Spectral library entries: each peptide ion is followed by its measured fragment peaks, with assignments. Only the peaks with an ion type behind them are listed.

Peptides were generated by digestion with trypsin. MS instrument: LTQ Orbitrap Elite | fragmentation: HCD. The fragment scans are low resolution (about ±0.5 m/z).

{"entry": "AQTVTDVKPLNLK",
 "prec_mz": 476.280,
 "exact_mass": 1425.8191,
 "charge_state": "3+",
 "peak_list": [[129.13,608,"y1-H2O"],[147.08,184,"y1"],[172.17,58,"a2"],[183.08,347,"b2-NH3"],[200.12,413,"b2"],[260.23,70,"y2"],[284.19,62,"b3-NH3"],[292.85,119,"y5²⁺"],[301.21,53,"b3"],[374.25,62,"y3"],[406.43,266,"y7²⁺"],[464.20,178,"y8²⁺"],[514.36,512,"y9²⁺"],[564.01,296,"y10²⁺"],[566.42,60,"y5-H2O"],[584.42,804,"y5"],[585.44,210,"y5 iso1"],[605.55,126,"y11-H2O²⁺"],[614.60,999,"y11²⁺"],[712.56,215,"y6"],[713.53,76,"y6 iso1"],[811.58,147,"y7"],[812.60,57,"y7 iso1"],[926.62,117,"y8"],[927.60,61,"y8 iso1"],[1027.69,251,"y9"],[1028.65,166,"y9 iso1"]]}
Confidence: almost certain, 99%

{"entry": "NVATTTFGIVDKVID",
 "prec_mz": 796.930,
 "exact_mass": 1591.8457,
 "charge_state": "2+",
 "peak_list": [[186.12,999,"a2"],[214.14,660,"b2"],[229.11,194,"y2-H2O"],[247.14,245,"y2"],[285.16,326,"b3"],[386.22,146,"b4"],[589.43,127,"y5"],[688.46,117,"y6"],[858.53,126,"y8"],[1346.76,159,"b13"],[1379.85,192,"y13"]]}
Confidence: almost certain, 99%

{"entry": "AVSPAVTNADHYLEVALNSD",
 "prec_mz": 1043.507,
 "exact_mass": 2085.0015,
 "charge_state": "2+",
 "peak_list": [[171.08,609,"b2"],[221.07,999,"y2"],[258.21,437,"b3"],[318.16,887,"y3-NH3"],[327.18,326,"a4"],[335.17,582,"y3"],[355.21,497,"b4"],[525.33,308,"b6"],[734.93,879,"b14²⁺"],[1063.69,356,"b11"],[1226.68,306,"b12"],[1468.80,987,"b14"],[1469.80,713,"b14 iso1"],[1567.83,970,"b15"],[1568.87,415,"b15 iso1"],[1638.91,465,"b16"],[1639.88,487,"b16 iso1"]]}
Confidence: almost certain, 99%